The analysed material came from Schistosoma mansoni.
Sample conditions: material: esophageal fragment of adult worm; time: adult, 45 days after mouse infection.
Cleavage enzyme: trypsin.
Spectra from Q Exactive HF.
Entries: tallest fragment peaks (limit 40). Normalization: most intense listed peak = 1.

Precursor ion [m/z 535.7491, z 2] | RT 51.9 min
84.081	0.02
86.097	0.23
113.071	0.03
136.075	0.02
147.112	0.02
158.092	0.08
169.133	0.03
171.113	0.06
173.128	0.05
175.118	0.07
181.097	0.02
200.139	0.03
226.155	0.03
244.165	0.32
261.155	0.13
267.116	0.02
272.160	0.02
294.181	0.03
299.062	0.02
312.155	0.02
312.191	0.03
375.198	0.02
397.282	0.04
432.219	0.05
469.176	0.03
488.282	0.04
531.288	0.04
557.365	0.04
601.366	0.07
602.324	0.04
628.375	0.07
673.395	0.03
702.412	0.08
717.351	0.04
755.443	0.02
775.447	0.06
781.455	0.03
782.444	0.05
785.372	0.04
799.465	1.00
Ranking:
* C[Pyro-carbamidomethyl]PLDAVQER (favoured)
Neutral mass: 1069.484 Da
Assignments: immonium L/I 86.097; y1-NH3 158.092; y1 175.118; y3 432.219; b4 469.176; y4 531.288; y5 602.324; y6 717.351